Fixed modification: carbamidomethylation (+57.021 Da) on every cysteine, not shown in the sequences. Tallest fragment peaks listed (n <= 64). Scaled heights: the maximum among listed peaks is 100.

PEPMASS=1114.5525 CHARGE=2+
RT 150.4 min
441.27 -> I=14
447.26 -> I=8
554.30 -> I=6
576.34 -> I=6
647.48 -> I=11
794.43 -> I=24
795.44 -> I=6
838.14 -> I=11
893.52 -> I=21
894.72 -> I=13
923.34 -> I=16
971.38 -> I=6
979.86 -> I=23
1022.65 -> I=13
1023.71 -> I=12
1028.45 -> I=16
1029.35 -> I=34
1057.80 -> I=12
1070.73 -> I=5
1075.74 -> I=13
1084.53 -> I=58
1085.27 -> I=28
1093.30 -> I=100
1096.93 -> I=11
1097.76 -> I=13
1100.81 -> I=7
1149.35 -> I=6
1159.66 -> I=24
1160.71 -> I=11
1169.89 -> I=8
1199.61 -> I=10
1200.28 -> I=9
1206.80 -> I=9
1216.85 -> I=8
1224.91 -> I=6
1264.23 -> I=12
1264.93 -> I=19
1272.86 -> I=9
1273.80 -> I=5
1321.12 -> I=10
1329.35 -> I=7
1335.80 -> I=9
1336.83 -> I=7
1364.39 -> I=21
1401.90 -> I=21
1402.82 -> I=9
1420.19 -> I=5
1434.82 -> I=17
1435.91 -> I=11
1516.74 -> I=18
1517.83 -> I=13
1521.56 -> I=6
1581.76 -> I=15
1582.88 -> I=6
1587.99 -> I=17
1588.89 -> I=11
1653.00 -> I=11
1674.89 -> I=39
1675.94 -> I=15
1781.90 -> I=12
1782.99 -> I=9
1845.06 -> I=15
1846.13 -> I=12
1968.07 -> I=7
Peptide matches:
1. (carb)-QVLGLSADELHEVFAEWNK - high
Chemical formula: C100H150N26O32
Calculated monoisotopic mass: 2227.0909 Da
Precursor error: -0.2 ppm
Bond coverage: 17 of 18
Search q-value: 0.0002
Protein: 6-phosphogluconate dehydrogenase, NADP(+)-dependent, decarboxylating (gndA, P80859)
Residues: 205-223
Measured neutral mass: 2227.090 Da
Residues the ladder does not order: N18-K19
Annotated peaks:
441.27 -> I=14 "b4"
447.26 -> I=8 "y3"
554.30 -> I=6 "b5"
576.34 -> I=6 "y4"
647.48 -> I=11 "y5"
794.43 -> I=24 "y6"
795.44 -> I=6 "y6 13C"
838.14 -> I=11 "y14++"
893.52 -> I=21 "y7"
894.72 -> I=13 "none"
923.34 -> I=16 "y16++"
971.38 -> I=6 "none"
979.86 -> I=23 "y17++"
1022.65 -> I=13 "y8"
1023.71 -> I=12 "none"
1028.45 -> I=16 "none"
1029.35 -> I=34 "y18++"
1057.80 -> I=12 "none"
1070.73 -> I=5 "none"
1075.74 -> I=13 "none"
1084.53 -> I=58 "none"
1085.27 -> I=28 "none"
1093.30 -> I=100 "none"
1096.93 -> I=11 "none"
1097.76 -> I=13 "none"
1100.81 -> I=7 "none"
1149.35 -> I=6 "none"
1159.66 -> I=24 "y9"
1160.71 -> I=11 "y9 13C"
1169.89 -> I=8 "none"
1199.61 -> I=10 "none"
1200.28 -> I=9 "none"
1206.80 -> I=9 "b11"
1216.85 -> I=8 "none"
1224.91 -> I=6 "none"
1264.23 -> I=12 "none"
1264.93 -> I=19 "none"
1272.86 -> I=9 "y10"
1273.80 -> I=5 "y10 13C"
1321.12 -> I=10 "none"
1329.35 -> I=7 "none"
1335.80 -> I=9 "b12"
1336.83 -> I=7 "b12 13C"
1364.39 -> I=21 "none"
1401.90 -> I=21 "y11"
1402.82 -> I=9 "y11 13C"
1420.19 -> I=5 "none"
1434.82 -> I=17 "b13"
1435.91 -> I=11 "b13 13C"
1516.74 -> I=18 "y12"
1517.83 -> I=13 "y12 13C"
1521.56 -> I=6 "none"
1581.76 -> I=15 "b14"
1582.88 -> I=6 "b14 13C"
1587.99 -> I=17 "y13"
1588.89 -> I=11 "y13 13C"
1653.00 -> I=11 "b15"
1674.89 -> I=39 "y14"
1675.94 -> I=15 "y14 13C"
1781.90 -> I=12 "b16"
1782.99 -> I=9 "b16 13C"
1845.06 -> I=15 "y16"
1846.13 -> I=12 "y16 13C"
1968.07 -> I=7 "b17"

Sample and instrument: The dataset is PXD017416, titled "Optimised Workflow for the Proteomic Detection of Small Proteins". Derived from Bacillus subtilis subsp. subtilis str. 168. It compares small protein enrichment on small-pore solid phase material, alternative proteases to trypsin (Lys-C, Arg-C, chymotrypsin) and a proteogenomic search database, and applies the protocol to cells grown under 14 conditions. Conditions of this sample: strain: 168 trp+; material: cells; extract: Lys-C digest; method: LTQ Orbitrap Elite, CID. The protease used was trypsin. The spectra were recorded with CID fragmentation. Fragment m/z values are accurate only to about 0.5.